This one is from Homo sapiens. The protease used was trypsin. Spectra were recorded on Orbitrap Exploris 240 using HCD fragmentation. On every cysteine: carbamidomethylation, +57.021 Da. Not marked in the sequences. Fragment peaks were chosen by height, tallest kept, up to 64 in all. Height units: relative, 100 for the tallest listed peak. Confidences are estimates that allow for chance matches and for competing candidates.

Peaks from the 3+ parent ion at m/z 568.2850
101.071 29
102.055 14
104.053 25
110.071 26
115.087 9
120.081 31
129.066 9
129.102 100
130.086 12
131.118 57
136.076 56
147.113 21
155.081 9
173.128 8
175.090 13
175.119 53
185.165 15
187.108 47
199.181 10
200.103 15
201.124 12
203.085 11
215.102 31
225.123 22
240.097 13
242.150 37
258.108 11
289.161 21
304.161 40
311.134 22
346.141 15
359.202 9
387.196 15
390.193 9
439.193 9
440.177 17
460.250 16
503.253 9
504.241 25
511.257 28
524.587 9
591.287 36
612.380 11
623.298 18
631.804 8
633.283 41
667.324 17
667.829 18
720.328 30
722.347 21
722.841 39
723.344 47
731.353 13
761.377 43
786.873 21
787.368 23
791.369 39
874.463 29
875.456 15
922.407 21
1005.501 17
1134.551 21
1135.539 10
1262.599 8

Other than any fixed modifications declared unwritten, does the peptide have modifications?
Nope.

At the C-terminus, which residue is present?
Arginine, symbol R.

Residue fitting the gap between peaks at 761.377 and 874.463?
The gap comes to 113.086. The residue that fits is leucine or isoleucine (L/I), residue mass 113.084.

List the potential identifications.
LQQAQEMLKEAEER - 99%

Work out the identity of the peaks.
immonium Q 101.071
immonium E 102.055
immonium M 104.053
y1 175.119
b2-NH3 225.123
b2 242.150
y2 304.161
y8^2 503.253
y4 504.241
y10-NH3^2 623.298
y10^2 631.804
y5 633.283
y11^2 667.324
y11^2 isotope 667.829
y12-H2O^2 722.347
y12-NH3^2 722.841
y12-NH3^2 isotope 723.344
y12^2 731.353
y6 761.377
y13-NH3^2 786.873
y7 874.463
y8 1005.501
y9 1134.551
y10 1262.599